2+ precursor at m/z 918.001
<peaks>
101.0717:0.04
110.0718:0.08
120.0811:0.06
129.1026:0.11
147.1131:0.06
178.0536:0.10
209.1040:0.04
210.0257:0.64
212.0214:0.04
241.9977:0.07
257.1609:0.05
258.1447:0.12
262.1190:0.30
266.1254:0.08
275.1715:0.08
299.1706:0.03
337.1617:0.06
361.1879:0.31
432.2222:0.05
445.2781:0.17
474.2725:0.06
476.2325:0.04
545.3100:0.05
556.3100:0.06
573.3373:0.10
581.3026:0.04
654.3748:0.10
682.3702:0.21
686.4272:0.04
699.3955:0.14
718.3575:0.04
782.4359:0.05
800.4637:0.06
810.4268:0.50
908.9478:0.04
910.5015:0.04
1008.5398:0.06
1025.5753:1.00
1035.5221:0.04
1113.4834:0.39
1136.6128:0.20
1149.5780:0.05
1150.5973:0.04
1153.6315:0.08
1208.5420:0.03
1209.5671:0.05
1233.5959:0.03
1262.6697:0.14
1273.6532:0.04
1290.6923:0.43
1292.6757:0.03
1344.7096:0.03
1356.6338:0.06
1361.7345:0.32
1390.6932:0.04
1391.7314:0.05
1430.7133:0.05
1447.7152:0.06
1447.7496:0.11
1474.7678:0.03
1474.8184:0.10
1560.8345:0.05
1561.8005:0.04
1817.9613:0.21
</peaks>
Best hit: FNVIAHQPQNIQGLQK (confidence 0.99)
Calculated monoisotopic mass: 1833.9850 Da; Share of listed intensity explained: 69%; Cleavages seen: 13 of 15; Species: Acanthamoeba castellanii; Precursor neutral mass: 1833.987 Da
Marked peaks: y1 (147.1131), y2 (275.1715), y4 (445.2781), y5 (573.3373), y6 (686.4272), y7 (800.4637), y9 (1025.5753), y10 (1153.6315), y11 (1290.6923), y12 (1361.7345), y13 (1474.8184), b2 (262.1190), b3 (361.1879), b4 (474.2725), b5 (545.3100), b6 (682.3702), b7 (810.4268), b10 (1149.5780), b11 (1262.6697), b13 (1447.7496), b14 (1560.8345), y1-H2O (129.1026), y2-H2O (257.1609), y2-NH3 (258.1447), y5-NH3 (556.3100), y10-NH3 (1136.6128), y12-NH3 (1344.7096), b13-NH3 (1430.7133), a6 (654.3748), a7 (782.4359), internal-AH (209.1040), internal-HQ (266.1254), internal-IQG (299.1706), internal-AHQ (337.1617), internal-PQNIQ (581.3026), imm Q (101.0717), imm H (110.0718), imm F (120.0811)

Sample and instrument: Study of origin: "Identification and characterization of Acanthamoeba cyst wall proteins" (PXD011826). Source species: Acanthamoeba castellanii str. Neff. The digesting enzyme was trypsin.